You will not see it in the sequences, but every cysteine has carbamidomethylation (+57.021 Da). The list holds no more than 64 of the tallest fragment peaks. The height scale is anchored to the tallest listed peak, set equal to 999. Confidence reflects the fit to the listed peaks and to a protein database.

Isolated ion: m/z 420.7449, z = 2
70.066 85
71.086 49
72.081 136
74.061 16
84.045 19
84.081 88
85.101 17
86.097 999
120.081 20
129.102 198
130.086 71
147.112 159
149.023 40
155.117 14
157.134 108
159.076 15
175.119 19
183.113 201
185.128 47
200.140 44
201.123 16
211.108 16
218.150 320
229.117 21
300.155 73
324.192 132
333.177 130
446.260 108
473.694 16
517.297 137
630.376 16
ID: [Gln->pyro-Glu]-QVLALDAK [99%]
Mods: cyclisation to pyroglutamate on the N-terminus
Elemental formula: C38H65N9O12
Mass error: -0.0 ppm
From protein: Succinate--CoA ligase [ADP-forming] subunit beta (sucC, N0BB48)
Position in protein: 207-214
Neutral mass: 839.475 Da
Residues the ladder does not order: Q1-V2
Matched peaks:
86.097  imm. L/I
218.150  y2
183.113  a2
129.102  y1-H2O
147.112  y1
517.297  y5
72.081  imm. V
324.192  b3
333.177  y3
157.134  int. LA-CO
446.260  y4
84.081  imm. K-NH3
300.155  int. ALD
130.086  y1-NH3
185.128  int. LA
200.140  y2-H2O
229.117  int. LD
84.045  a1
201.123  y2-NH3
211.108  b2
630.376  y6

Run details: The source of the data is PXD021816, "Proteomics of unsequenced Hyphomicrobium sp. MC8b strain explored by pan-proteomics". Sample from Hyphomicrobium sp. MC8b. The sample: strain: MC8b; material: cells; medium: mineral minimal medium; time: exponential phase; genome: PRJEB40967. Protease for the digest: trypsin. MS instrument: Q Exactive HF.